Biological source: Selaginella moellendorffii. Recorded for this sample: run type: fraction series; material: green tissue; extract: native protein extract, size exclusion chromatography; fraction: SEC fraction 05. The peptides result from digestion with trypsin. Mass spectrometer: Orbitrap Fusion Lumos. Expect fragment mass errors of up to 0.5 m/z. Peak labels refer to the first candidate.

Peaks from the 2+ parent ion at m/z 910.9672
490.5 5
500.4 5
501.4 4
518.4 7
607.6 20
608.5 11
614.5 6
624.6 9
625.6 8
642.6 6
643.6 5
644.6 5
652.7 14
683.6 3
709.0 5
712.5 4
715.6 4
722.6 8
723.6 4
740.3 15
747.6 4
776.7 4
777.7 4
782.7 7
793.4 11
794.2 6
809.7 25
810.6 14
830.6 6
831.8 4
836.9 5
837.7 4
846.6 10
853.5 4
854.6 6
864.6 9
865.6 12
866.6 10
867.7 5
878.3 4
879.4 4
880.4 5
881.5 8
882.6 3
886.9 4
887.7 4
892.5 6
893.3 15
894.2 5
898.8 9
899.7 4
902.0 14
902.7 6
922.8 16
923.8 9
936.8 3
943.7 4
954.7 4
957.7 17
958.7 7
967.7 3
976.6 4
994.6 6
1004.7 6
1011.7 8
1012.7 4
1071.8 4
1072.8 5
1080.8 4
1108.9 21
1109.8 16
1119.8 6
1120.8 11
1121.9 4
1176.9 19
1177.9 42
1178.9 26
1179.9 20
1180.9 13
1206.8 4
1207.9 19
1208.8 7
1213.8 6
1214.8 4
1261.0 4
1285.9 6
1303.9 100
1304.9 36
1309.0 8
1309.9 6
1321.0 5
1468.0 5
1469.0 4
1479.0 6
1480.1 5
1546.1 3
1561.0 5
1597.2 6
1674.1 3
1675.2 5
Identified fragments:
* 747.6 = y6
* 957.7 = y8 +PI
* 1120.8 = y9 +Y
* 1207.9 = y10 +S
* 1321.0 = y11 +I
* 1468.0 = y12 +F
* 614.5 = b5
* 864.6 = b7 +SY
* 1261.0 = b11
* 1546.1 = b13 +WV
* 642.6 = y5-18
* 1303.9 = y11-17
* 683.6 = b6-18
* 846.6 = b7-18
* 943.7 = b8-18
* 902.0 = p-18^2
* 958.7 = y8 13C
* 1121.9 = y9 13C
* 1208.8 = y10 13C
* 1304.9 = y11-17 13C
* 1469.0 = y12 13C
Candidate: HSEFISYPISVWVEK
Probability correct: 85%
Competing matches: LFGSLPSDGTTAADLVEK (confidence 5%)
More than one sequence is compatible with the scan.
Chemical formula: C87H125N19O24
Monoisotopic mass: 1819.9145 Da
Precursor mass error: +2.9 ppm
Matched intensity: 31%
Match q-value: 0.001
Observed mass: 1819.920 Da